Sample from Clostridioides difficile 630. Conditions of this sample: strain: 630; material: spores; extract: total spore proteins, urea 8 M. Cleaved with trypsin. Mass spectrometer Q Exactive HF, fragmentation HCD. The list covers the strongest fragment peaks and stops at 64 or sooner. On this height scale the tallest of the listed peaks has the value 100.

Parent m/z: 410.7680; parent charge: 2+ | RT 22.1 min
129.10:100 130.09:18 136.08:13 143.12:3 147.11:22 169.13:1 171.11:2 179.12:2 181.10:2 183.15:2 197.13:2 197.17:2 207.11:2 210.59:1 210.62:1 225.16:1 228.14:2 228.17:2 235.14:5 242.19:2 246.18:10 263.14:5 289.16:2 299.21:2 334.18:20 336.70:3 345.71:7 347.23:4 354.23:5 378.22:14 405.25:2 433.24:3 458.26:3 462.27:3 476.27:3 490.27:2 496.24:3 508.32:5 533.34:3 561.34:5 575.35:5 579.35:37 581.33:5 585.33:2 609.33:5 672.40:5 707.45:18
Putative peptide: IKAVYVK (prob. 99%)
Monoisotopic mass: 819.5218 Da | Mass error: -0.5 ppm | Intensity explained: 72% | Backbone bonds with an ion: 5 of 6 | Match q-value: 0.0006 | Protein match: Aminotransferase (CD630_36640, Q181R8) | Residues: 293-299 | Species: Clostridioides difficile
What each peak is: {"129.10": "y1-H2O", "130.09": "y1-NH3", "136.08": "imm Y", "147.11": "y1", "225.16": "b2-NH3", "228.17": "y2-H2O", "242.19": "b2", "246.18": "y2", "299.21": "int. KAV", "334.18": "int. AVY", "345.71": "y6-NH3^2", "354.23": "y6^2", "508.32": "y4", "579.35": "y5", "707.45": "y6"}